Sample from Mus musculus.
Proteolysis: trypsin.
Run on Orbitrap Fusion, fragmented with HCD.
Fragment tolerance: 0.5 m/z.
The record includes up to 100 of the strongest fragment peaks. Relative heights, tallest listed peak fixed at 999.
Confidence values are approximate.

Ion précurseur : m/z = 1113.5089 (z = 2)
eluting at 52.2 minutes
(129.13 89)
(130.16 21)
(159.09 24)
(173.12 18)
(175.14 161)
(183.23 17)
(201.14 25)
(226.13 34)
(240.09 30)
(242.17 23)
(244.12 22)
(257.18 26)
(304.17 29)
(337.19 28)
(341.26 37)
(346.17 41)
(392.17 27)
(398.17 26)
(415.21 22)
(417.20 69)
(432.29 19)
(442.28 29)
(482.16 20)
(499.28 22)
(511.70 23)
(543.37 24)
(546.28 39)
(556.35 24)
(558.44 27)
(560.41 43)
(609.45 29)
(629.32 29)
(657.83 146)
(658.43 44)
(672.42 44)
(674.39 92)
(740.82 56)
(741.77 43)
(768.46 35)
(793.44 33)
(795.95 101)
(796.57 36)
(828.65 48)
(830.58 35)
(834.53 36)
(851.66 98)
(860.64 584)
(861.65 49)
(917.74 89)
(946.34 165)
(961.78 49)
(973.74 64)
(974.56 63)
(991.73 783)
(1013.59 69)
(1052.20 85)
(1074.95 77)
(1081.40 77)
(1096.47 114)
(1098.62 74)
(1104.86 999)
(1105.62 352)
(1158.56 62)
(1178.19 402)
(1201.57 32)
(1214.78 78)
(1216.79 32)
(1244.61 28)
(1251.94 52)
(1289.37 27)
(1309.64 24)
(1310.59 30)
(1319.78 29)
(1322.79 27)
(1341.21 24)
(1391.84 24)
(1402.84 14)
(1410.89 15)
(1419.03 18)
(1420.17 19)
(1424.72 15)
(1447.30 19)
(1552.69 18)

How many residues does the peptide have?
The peptide is 17 residues long.

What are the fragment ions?
| m/z | ion |
|---|---|
| 175.14 | y1 +R |
| 304.17 | y2 +E |
| 432.29 | y3 +Q |
| 560.41 | y4 +K |
| 674.39 | y5 +N |
| 1158.56 | y9 |
| 657.83 | y10 2+ +R |
| 795.95 | y12 2+ +FE |
| 860.64 | y13 2+ +E |
| 991.73 | y15 2+ +FD |
| 392.17 | b3 +[+42.0106]-SDF |
| 1309.64 | b10 |
| 1552.69 | b12 +NE |
| 415.21 | y3-NH3 |
| 543.37 | y4-NH3 |
| 1013.59 | y8-NH3 |
| 851.66 | y13-H2O 2+ |
| 917.74 | y7 or y14 2+ |
| 1104.86 | p-H2O 2+ |

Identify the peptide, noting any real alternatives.
1. [+42.0106]-SDFDEFERQLNENKQER - very strong, 99%

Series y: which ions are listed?
y1, y2, y3, y4, y5, y9, y10, y12, y13 and y15.